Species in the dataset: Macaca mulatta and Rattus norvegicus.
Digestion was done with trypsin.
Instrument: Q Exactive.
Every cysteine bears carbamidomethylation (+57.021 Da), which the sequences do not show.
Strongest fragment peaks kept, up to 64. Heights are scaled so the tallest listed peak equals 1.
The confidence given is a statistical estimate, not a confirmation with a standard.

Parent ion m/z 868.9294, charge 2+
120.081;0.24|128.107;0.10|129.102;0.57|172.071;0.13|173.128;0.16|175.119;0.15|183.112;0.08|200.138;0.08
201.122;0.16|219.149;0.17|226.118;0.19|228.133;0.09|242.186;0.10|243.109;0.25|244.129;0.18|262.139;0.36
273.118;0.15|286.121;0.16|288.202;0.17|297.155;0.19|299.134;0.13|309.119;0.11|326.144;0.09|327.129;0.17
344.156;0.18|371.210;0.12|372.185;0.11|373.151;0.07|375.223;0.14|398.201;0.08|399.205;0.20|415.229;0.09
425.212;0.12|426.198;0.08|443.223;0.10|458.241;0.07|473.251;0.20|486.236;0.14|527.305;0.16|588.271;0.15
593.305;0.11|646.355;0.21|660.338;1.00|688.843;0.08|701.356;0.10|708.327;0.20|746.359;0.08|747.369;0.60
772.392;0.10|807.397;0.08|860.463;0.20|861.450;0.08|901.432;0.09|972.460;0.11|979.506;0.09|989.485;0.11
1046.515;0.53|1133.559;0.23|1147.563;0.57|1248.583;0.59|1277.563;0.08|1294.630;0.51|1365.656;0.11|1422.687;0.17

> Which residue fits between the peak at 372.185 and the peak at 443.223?
Gap 71.038: alanine (A), residue mass 71.037.

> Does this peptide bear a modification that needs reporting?
Nope.

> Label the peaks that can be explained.
262.139 → y(2)
375.223 → y(3)
660.338 → y(6)
747.369 → y(7)
989.485 → y(9)
1046.515 → y(10)
1147.563 → y(11)
1294.630 → y(12)
1365.656 → y(13)
1422.687 → y(14)
201.122 → b(2)
372.185 → b(4)
443.223 → b(5)
244.129 → y(2)-H2O
183.112 → b(2)-H2O
297.155 → b(3)-H2O
425.212 → b(5)-H2O
426.198 → b(5)-NH3
173.128 → a(2)
415.229 → a(5)
172.071 → internal NG
242.186 → internal IK
243.109 → internal NGA
273.118 → internal TNG
286.121 → internal PGM
344.156 → internal TNGA
373.151 → internal SPGM
399.205 → internal PGMI
120.081 → immonium F

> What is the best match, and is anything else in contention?
#1 VTNGAFTGEISPGMIKD (very strong)

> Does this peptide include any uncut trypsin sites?
Missed cleavages: 1; C-terminal to K16.

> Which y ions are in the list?
y2, y3, y6, y7, y9, y10, y11, y12, y13 and y14.

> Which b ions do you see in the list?
b2, b4 and b5.

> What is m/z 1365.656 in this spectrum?
m/z 1365.656: y(13), the last 13 residues (AFTGEISPGMIKD), charge 1+.